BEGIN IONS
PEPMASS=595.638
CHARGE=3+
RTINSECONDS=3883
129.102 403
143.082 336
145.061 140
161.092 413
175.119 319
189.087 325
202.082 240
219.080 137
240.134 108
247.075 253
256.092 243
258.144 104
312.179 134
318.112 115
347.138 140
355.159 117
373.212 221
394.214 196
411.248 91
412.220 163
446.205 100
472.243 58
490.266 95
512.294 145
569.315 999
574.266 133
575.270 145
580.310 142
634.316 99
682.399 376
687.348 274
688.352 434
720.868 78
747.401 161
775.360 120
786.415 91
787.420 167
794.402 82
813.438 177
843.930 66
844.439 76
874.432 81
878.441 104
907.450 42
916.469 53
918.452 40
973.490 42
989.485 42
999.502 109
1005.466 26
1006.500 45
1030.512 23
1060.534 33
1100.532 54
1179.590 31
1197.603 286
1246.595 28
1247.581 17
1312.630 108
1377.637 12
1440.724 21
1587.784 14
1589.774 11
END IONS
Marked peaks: 373.212 (y3); 634.316 (y5); 747.401 (y6); 878.441 (y7); 1006.500 (y8); 687.348 (y12 2+); 412.220 (b4); 580.310 (b6); 907.450 (b9); 129.102 (y1-H2O); 258.144 (y2-H2O); 989.485 (y8-NH3); 394.214 (b4-H2O)
First choice: SPQVPAAQQMLNFPEK
Certainty: good, 90%
Alternatives: n/a
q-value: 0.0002
Protein's organism: Mus musculus
Observed mass: 1783.892 Da
Likely also present: STMDASVVFKDPTGEMLGTVHR [z=4] - 175.119 (y1); 189.087 (b2); 312.179 (y2); 411.248 (y3); 512.294 (y4); 569.315 (y5); 682.399 (y6); 813.438 (y7); 999.502 (y9); 1197.603 (y11); 1312.630 (y12); 1440.724 (y13); 1587.784 (y14)

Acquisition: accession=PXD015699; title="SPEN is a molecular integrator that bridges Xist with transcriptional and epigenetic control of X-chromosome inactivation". The sample was sourced from Mus musculus. Conditions of this sample: material: nuclear extract; extract: GFP-trap immunoprecipitate. Cleaved with trypsin. Mass spectrometer: Q Exactive HF-X. Fragmentation method: HCD.